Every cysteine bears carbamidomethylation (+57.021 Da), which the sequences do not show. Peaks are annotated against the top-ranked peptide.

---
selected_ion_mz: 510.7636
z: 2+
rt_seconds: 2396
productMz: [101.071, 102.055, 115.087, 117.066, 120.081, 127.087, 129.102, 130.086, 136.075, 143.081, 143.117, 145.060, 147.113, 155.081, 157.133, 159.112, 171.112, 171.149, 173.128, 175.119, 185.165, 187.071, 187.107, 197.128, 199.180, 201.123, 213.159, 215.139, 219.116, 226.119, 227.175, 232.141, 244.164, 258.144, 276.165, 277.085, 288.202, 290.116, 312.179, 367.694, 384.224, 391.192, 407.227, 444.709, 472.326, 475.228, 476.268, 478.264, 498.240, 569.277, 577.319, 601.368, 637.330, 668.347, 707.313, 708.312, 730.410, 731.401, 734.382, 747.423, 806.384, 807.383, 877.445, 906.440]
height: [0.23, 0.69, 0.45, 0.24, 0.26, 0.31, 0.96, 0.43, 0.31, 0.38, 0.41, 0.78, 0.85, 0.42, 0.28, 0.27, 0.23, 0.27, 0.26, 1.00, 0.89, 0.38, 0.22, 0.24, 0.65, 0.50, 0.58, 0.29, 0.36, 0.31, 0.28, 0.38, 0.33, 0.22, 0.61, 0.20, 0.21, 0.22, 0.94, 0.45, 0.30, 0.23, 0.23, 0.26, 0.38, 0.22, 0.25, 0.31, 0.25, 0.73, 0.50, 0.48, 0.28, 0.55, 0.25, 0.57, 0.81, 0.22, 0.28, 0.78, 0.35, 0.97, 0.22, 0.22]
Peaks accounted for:
147.113	y1+
476.268	y4+
577.319	y5+
747.423	y7+
145.060	b2+
129.102	y1-H2O+
130.086	y1-NH3+
258.144	y2-H2O+
117.066	a2+
102.055	imm(E)
What it could be:
1. SGEGLTSLEK, probability 0.99
Elemental formula: C42H73N11O18; Mass error: -0.8 ppm; Matched intensity: 21%; Bond coverage: 5 of 9; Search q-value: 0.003; Source protein: Endoplasmin homolog (AXG93_4324s1130, A0A176VZX9); Position in protein: 552-561; Protein's organism: Marchantia polymorpha; Precursor neutral mass: 1019.513 Da; Order not shown by the fragments: S1-G2, G4-L5, S7-E9

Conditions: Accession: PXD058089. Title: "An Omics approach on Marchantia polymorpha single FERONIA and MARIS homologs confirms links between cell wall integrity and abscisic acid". Taxonomy: Marchantia polymorpha. Conditions of this sample: run type: fraction series; material: thallus with rhizoids; pooled conditions: Tak-1, Tak-2, Mpfer-1, Mpmri-1; extract: strong cation exchange fractionation; fraction: SCX fraction 5. Peptides were generated by digestion with trypsin. Data were collected with HCD fragmentation on Q Exactive Plus.